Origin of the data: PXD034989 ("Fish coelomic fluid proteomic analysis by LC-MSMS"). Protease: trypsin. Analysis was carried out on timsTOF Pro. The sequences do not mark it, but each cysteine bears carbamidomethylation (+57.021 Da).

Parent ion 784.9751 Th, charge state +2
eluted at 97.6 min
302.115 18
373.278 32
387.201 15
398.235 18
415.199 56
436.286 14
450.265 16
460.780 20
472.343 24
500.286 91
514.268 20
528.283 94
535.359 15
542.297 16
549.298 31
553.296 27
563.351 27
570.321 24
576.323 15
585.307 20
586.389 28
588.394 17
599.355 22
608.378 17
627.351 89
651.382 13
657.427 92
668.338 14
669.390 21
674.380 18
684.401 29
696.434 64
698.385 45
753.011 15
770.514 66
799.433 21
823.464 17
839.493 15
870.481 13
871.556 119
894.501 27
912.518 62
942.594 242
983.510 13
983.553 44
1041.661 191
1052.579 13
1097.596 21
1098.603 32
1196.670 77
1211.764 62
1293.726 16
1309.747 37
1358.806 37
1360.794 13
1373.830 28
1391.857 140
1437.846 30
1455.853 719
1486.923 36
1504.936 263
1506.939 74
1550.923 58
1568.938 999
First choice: LPM(ox)GLVTALANVLLK, 75%; LPM(ox)GLVATLANVLLK, 25%
Two adjacent residues could be the other way round.
Measured neutral mass: 1567.936 Da
Assignments (first sequence): int PM(ox)G = 302.115 | y3 = 373.278 | a4 = 387.201 | int LANV = 398.235 | b4 = 415.199 | y4 = 472.343 | a5 = 500.286 | int PM(ox)GLV = 514.268 | b5 = 528.283 | b6-CH4SO = 563.351 | y5 = 586.389 | a6 = 599.355 | b6 = 627.351 | y6 = 657.427 | y7 = 770.514 | b8 = 799.433 | b9-H2O = 894.501 | b9 = 912.518 | y9 = 942.594 | b10 = 983.553 | y10 = 1041.661 | b11 = 1097.596 | b12 = 1196.670 | y12 = 1211.764 | b13 = 1309.747 | y13 = 1358.806 | y14-CH4SO = 1391.857 | y14-H2O = 1437.846 | y14 = 1455.853 | prec = 1568.938